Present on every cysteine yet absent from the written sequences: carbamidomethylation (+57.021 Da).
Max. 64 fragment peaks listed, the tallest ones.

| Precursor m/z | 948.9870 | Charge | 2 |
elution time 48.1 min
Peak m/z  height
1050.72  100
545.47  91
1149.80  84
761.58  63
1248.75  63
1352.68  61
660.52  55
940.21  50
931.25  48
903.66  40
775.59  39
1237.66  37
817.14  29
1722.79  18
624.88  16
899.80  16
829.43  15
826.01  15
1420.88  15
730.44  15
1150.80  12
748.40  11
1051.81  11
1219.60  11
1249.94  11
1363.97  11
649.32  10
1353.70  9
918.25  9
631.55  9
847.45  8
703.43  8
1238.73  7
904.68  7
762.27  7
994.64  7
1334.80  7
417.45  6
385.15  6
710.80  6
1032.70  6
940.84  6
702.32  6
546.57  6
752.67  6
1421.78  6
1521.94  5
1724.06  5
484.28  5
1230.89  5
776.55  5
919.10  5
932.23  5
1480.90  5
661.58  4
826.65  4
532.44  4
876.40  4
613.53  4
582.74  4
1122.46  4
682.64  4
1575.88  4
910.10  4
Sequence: VFETGDVVFKDDKLER
ID confidence: confident
Modifications: none; Molecular formula: C85H133N21O28; Calculated monoisotopic mass: 1895.9629 Da; Error: -1.8 ppm; Explained intensity: 88%; Backbone bonds with an ion: 14 of 15; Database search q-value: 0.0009; Taxon: Saccharomyces cerevisiae; Precursor neutral mass: 1895.959 Da
Peak assignments: 417.45 is y3 | 545.47 is y4 | 660.52 is y5 | 775.59 is y6 | 903.66 is y7 | 1050.72 is y8 | 1149.80 is y9 | 1248.75 is y10 | 624.88 is y10++ | 1363.97 is y11 | 682.64 is y11++ | 1420.88 is y12 | 1521.94 is y13 | 761.58 is y13++ | 826.01 is y14++ | 899.80 is y15++ | 649.32 is b6 | 748.40 is b7 | 847.45 is b8 | 994.64 is b9 | 1237.66 is b11 | 1352.68 is b12 | 1480.90 is b13 | 1722.79 is b15 | 1032.70 is y8-H2O | 1230.89 is y10-H2O | 752.67 is y13-H2O++ | 817.14 is y14-H2O++ | 631.55 is b6-H2O | 730.44 is b7-H2O | 829.43 is b8-H2O | 1219.60 is b11-H2O | 1334.80 is b12-H2O | 1575.88 is b14-H2O | 940.21 is precursor-H2O++ | 546.57 is y4 13C | 661.58 is y5 13C | 776.55 is y6 13C | 904.68 is y7 13C | 1051.81 is y8 13C | 1150.80 is y9 13C | 1238.73 is b11 13C | 1249.94 is y10 13C | 1353.70 is b12 13C | 1421.78 is y12 13C

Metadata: The sample was obtained from Saccharomyces cerevisiae. Experimental condition: material: daughter cells; treatment: alpha-factor synchronization; time: one cell cycle after G1 release; fraction: fraction 4. The proteins had been digested by trypsin. The data come from LTQ Orbitrap. Fragment masses are of low resolution, good to about 0.5 m/z.